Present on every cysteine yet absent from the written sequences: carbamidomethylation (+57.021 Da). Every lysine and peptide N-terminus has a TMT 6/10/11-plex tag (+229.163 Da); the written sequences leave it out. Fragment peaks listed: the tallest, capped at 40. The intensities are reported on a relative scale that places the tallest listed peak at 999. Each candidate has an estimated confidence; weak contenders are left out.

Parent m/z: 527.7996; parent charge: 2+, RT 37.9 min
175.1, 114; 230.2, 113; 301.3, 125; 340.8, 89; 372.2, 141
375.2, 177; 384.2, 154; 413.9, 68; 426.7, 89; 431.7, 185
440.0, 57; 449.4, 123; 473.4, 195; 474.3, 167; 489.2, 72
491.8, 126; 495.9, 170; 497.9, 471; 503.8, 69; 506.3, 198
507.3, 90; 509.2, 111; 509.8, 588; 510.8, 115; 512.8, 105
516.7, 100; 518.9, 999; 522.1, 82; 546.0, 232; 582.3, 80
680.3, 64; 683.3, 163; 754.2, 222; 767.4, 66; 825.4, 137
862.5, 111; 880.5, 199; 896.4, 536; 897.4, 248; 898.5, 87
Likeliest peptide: AAHGNSLR (0.99)
Modified residues: only the fixed ones
Elemental formula: C41[13C]4H76N15[15N]O13
Intensity explained: 39%
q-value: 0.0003
Stretches of unproven order: none
Fragment annotation: 175.1 y1+ | 301.3 b1+ | 340.8 b5++ | 372.2 b2+ | 375.2 y3+ | 384.2 b6++ | 489.2 y4+ | 509.2 b3+ | 518.9 prec-H2O++ | 680.3 b5+ | 683.3 y6+ | 754.2 y7+ | 767.4 b6+ | 862.5 b7-H2O+ | 880.5 b7+

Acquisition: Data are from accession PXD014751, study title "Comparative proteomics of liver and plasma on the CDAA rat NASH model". organism=Rattus norvegicus. Protease: trypsin. The instrument was Orbitrap Fusion Lumos, and the fragmentation method was CID. Fragment tolerance: 0.5 m/z.